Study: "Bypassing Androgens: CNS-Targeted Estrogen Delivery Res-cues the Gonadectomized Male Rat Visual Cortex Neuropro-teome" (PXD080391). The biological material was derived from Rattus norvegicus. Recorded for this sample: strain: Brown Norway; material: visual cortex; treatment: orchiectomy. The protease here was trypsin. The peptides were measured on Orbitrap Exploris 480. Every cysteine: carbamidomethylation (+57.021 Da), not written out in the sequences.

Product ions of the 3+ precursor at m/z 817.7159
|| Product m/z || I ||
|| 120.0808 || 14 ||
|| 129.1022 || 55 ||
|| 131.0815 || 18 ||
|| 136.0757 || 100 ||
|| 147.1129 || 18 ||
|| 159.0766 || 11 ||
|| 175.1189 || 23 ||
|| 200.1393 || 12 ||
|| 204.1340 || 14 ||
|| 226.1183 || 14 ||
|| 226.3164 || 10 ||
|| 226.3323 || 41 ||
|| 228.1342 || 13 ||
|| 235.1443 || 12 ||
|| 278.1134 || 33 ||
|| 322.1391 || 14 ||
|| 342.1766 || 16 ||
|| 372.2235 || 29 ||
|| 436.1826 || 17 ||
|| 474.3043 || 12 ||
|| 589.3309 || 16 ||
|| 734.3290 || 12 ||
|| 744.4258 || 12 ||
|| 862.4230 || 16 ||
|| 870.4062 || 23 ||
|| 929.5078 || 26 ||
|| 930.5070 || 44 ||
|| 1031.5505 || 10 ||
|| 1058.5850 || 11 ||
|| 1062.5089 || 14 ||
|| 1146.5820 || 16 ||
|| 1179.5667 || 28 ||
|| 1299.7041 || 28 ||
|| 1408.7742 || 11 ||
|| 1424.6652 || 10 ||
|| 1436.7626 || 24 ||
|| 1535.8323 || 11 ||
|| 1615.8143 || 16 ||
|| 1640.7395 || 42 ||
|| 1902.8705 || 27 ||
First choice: SAYNIYVSESFQEAKDESAQGK - firm
Modified residues: none
Elemental formula: C106H159N27O40
Calculated monoisotopic mass: 2450.1238 Da
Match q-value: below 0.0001
Residues whose order the peaks leave open: S1-A2, S8-E9, S10-Q12, E13-A14, D16-Q20
Peak assignments:
120.08	F immonium
129.10	y(1)-H2O
131.08	a(2)
136.08	Y immonium
147.11	y(1)
159.08	b(2)
200.14	int. AK
204.13	y(2)
228.13	int. NI
278.11	int. YN
322.14	b(3)
436.18	b(4)
734.33	y(7)
862.42	y(8)
870.41	y(16)++
1062.51	y(10)
1424.67	y(13)
1640.74	y(15)
1902.87	y(17)